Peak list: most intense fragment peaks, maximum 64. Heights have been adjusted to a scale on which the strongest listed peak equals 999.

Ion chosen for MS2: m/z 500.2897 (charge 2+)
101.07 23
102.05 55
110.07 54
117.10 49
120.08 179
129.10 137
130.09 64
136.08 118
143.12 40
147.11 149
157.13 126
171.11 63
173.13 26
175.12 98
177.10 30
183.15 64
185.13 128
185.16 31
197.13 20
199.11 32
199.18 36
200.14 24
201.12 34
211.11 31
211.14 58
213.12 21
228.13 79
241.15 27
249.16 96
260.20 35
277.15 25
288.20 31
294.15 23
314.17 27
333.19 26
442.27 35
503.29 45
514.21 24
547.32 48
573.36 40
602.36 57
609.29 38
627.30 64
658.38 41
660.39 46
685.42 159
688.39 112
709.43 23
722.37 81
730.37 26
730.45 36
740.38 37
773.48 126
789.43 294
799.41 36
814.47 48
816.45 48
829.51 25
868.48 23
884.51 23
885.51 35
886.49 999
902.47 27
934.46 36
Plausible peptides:
- LPTDEALLK (confidence 0.99)
Formula: C45H78N10O15
Theoretical neutral mass: 998.5648 Da
Mass error: +0.0 ppm
Cleavages seen: 7 of 8
Annotation:
m/z 102.05: immonium E
m/z 129.10: y(1)-H2O
m/z 130.09: y(1)-NH3
m/z 147.11: y(1)
m/z 157.13: int AL-CO
m/z 171.11: int PT-CO
m/z 183.15: a(2)
m/z 185.13: int AL
m/z 199.11: int PT
m/z 211.14: b(2)
m/z 260.20: y(2)
m/z 314.17: int EAL
m/z 514.21: int PTDEA
m/z 573.36: y(5)
m/z 609.29: b(6)-H2O
m/z 627.30: b(6)
m/z 688.39: y(6)
m/z 722.37: b(7)-H2O
m/z 740.38: b(7)
m/z 789.43: y(7)
m/z 868.48: y(8)-H2O
m/z 886.49: y(8)

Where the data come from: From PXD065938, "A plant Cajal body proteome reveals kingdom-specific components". Taxonomy: Nicotiana benthamiana. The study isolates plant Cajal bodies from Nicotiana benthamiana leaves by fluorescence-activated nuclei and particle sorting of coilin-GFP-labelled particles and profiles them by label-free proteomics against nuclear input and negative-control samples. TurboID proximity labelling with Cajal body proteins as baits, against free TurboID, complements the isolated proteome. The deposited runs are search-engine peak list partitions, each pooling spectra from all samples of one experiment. The sample: material: leaf nuclear fractions and isolated Cajal bodies; extract: fluorescence-activated sorted nuclei and particles, crosslink reversed; method: label-free, Orbitrap Exploris 480, top20 HCD; pooled peak list. The digest was prepared with trypsin. Fragment peaks have been charge-reduced to 1+ wherever their charge could be determined.